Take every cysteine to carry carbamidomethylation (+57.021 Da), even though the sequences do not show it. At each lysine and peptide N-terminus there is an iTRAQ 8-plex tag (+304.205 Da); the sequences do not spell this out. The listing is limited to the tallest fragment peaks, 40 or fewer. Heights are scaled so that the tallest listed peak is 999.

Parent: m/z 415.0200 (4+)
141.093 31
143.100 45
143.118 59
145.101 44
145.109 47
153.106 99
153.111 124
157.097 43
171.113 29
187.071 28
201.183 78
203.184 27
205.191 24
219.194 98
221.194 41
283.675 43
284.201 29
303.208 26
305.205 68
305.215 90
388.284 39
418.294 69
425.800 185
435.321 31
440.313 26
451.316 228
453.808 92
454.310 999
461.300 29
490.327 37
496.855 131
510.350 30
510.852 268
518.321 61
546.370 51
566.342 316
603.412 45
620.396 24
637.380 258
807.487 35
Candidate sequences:
  LKGLADK (prob. 99%)
Mods: only the fixed ones; Chemical formula: C54[13C]21H133N18[15N]3O19; Monoisotopic mass: 1656.0702 Da; Error: -11.6 ppm; Bond coverage: 6 of 6; Stretches of unproven order: none
What each peak is: 451.316 y1, 566.342 y2, 283.675 y2(2+), 637.380 y3, 807.487 y5, 620.396 y6(2+), 418.294 b1, 425.800 b2(2+), 454.310 b3(2+), 510.852 b4(2+), 546.370 b5(2+), 143.118 internal-GL-CO, 171.113 internal-GL, 187.071 internal-AD, 490.327 internal-KG, 603.412 internal-KGL, 305.215 cleaved tag

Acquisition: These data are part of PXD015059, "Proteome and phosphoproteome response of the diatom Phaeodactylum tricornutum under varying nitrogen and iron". This one is from Phaeodactylum tricornutum. Sample conditions: material: cells; fraction: fraction 2. Tandem mass spectra were obtained on LTQ Orbitrap Velos.